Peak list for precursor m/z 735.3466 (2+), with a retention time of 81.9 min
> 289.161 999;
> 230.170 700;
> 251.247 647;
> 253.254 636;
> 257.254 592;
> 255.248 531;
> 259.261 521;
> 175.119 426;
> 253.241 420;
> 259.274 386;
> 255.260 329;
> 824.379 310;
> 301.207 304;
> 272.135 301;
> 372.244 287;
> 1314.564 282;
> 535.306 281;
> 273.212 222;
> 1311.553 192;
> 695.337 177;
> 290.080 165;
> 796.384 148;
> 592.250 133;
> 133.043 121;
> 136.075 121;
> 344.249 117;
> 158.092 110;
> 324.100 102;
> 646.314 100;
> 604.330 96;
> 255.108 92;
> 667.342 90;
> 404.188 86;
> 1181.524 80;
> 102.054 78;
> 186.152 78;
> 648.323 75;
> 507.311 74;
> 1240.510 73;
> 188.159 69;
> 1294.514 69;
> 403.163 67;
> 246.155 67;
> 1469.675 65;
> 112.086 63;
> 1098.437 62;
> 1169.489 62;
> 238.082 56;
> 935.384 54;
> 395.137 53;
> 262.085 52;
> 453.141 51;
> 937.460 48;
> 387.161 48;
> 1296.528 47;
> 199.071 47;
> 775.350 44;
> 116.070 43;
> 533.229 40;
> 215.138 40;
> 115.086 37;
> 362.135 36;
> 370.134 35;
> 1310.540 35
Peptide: (tmt)-AAYC(cam)ELEDNR
Est. probability: 99%
Modifications: a TMT 6/10/11-plex tag on the N-terminus and carbamidomethylation on C4
Error: -2.2 ppm
Bonds covered: 9 of 9
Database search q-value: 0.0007
Protein: Filamin (MGAL_10B000650, A0A8B6DL76)
Stretches of unproven order: none
Matched peaks:
289.161: y(2)+
230.170: whole tag
175.119: y(1)+
824.379: b(5)+
301.207: b(1)+
272.135: y(2)-NH3+
372.244: b(2)+
535.306: b(3)+
273.212: a(1)+
695.337: b(4)+
796.384: a(5)+
133.043: imm(C(cam))
136.075: imm(Y)
344.249: a(2)+
158.092: y(1)-NH3+
646.314: y(5)+
667.342: a(4)+
404.188: y(3)+
1181.524: b(8)+
102.054: imm(E)
507.311: a(3)+
403.163: internal-C(cam)EL
112.086: imm(R-NH3)
1169.489: y(9)+
935.384: y(7)+
395.137: internal-AYC(cam)
453.141: internal-YC(cam)E
937.460: b(6)+
387.161: y(3)-NH3+
775.350: y(6)+
533.229: y(4)+

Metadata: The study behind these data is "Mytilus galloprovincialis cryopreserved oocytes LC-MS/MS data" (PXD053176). Sample from Mytilus galloprovincialis. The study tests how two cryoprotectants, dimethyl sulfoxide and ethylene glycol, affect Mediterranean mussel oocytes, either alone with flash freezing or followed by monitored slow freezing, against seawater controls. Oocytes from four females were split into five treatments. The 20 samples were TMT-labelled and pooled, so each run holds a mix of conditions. Digestion of the proteins employed trypsin. Instrument of acquisition: LTQ Orbitrap Elite.